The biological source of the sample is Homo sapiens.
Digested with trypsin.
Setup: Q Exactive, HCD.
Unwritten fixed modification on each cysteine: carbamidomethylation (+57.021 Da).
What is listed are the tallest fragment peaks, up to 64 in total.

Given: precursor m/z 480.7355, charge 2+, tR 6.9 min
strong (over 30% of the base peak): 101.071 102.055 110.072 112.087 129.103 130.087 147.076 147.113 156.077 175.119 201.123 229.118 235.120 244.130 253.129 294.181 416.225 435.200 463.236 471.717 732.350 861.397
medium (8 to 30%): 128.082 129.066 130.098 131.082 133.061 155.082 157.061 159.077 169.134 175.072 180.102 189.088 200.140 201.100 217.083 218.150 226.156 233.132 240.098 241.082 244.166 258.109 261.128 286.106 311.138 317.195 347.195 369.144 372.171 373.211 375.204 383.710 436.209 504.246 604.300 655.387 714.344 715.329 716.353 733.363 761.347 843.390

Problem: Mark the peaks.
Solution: imm Q at 101.071 | imm E at 102.055 | y1-H2O at 129.103 | y1-NH3 at 130.087 | y1 at 147.113 | y2-H2O at 200.140 | a2 at 201.123 | y2 at 218.150 | b2 at 229.118 | y3 at 347.195 | y5 at 604.300 | y6-H2O at 714.344 | y6-NH3 at 715.329 | y6 at 732.350 | y7-H2O at 843.390 | y7 at 861.397

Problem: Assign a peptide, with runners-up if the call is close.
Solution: VEQEQEAK 0.99